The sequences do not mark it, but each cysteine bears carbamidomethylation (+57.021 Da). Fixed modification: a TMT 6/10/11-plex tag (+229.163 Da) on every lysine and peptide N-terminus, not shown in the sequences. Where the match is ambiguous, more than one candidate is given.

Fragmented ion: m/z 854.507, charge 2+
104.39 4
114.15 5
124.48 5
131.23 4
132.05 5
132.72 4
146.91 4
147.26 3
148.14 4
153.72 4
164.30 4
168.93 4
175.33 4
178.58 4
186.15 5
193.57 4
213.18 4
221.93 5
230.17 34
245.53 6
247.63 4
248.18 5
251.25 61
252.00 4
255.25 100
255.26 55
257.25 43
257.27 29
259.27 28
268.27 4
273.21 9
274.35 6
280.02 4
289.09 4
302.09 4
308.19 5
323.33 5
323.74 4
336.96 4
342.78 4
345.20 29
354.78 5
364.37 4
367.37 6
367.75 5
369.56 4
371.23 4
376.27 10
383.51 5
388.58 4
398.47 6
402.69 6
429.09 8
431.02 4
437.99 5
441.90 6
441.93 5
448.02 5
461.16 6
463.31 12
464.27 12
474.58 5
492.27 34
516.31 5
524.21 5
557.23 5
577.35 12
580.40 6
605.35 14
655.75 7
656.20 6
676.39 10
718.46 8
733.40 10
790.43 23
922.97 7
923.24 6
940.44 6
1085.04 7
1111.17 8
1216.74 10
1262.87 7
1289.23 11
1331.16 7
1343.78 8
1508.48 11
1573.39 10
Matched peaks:
376.27 y1 +K
463.31 y2 +S
718.46 y5 +AAI
1216.74 y11
345.20 b1 +D
492.27 b2 +F
605.35 b3 +L
676.39 b4 +A
733.40 b5 +G
790.43 b6 +G
464.27 a2
577.35 a3
230.17 cleaved tag
Call: DFLAGGISAAISK
Conf.: 99%
Could also be: nothing close
PTMs: only the fixed ones
Chemical formula: C72[13C]8H132N16[15N]2O22
Calculated mass: 1706.9973 Da
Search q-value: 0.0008
Precursor neutral mass: 1706.999 Da
Order not fixed by the main ion series: I7-S8, A9-I11

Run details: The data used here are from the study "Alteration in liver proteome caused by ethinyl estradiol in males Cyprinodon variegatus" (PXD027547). Source species: Cyprinodon variegatus. Liver proteins extracted in urea/thiourea/CHAPS by sonication, acetone precipitated, trypsin digested, TMT10-plex labelled, pooled, high-pH reversed-phase fractionated into 8 fractions; nanoLC (EASY-nLC) ESI-MS/MS on LTQ Orbitrap Elite. Sample details: run type: fraction series; material: liver; sex: male; TMT mix: 5 ethinyl estradiol 100 ng/L pools and 5 solvent control (DMSO) pools; time: 7 days exposure. The protease here was trypsin. Acquisition instrument: LTQ Orbitrap Elite.